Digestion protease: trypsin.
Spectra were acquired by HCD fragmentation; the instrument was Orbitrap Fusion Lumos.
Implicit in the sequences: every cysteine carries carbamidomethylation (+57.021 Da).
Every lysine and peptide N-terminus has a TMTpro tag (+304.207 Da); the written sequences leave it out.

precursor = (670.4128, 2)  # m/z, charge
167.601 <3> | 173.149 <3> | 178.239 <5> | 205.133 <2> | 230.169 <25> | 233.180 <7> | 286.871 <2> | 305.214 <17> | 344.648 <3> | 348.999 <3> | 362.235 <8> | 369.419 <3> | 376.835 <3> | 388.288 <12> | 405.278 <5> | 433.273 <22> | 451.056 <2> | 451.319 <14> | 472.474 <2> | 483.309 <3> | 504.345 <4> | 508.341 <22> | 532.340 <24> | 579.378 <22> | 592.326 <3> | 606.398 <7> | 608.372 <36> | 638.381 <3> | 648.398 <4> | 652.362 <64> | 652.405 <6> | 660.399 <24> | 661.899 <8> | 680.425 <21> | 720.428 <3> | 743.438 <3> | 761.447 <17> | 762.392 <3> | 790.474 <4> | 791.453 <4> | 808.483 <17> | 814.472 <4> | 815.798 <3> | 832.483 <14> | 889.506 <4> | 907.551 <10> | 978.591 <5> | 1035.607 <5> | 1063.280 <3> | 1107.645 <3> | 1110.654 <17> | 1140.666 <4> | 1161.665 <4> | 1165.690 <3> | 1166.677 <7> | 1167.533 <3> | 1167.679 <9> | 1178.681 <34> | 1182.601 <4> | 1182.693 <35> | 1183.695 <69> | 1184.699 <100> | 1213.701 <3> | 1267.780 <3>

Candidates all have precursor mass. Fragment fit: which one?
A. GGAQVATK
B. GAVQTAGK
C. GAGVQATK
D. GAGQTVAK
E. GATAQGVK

B = GAVQTAGK. b and y ion matches: 4 for A, 14 for B, 6 for C, 6 for D and 6 for E.

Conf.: 99%
Fragment ions: b3 at 532.340 | b4 at 660.399 | y2 at 508.341 | y3 at 579.378 | b2 at 433.273 | y4 at 680.425 | y5 at 808.483 | whole tag at 305.214 | b5 at 761.447 | b6 at 832.483 | y1 at 451.319 | y6 at 907.551 | p-NH3++ at 661.899 | b1 at 362.235 | a2 at 405.278 | y7 at 978.591 | b7 at 889.506 | a3 at 504.345 | b6-H2O at 814.472 | y5-NH3 at 791.453 | y5-H2O at 790.474 | b5-H2O at 743.438